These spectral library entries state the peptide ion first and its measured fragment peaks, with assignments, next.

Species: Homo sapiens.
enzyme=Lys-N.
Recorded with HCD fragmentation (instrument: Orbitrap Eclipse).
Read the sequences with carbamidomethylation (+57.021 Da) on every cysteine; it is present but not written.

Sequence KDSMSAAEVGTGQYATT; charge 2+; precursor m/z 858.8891
129.102  354
136.075  999 immonium Y
159.077  181 internal-SA
173.092  233 internal-AT
185.092  173
203.101  183 y2-H2O
221.112  503 y2
229.018  287
235.106  203 internal-YA
244.127  188 b2
256.130  179
287.136  176 internal-TGQ
344.158  183 internal-GTGQ
404.172  170
437.201  169 y4-H2O
559.235  184 b12-NH3 2+
620.275  250 b6
622.265  155
622.793  198 b13-H2O 2+
623.281  186 b13-NH3 2+
691.310  446 b7
713.332  165 b14 2+
713.821  205
716.349  187
733.309  165
820.354  509 b8
919.416  686 b9
920.432  498
976.451  376 b10
1262.560  694 b13
Chance of being right: 99%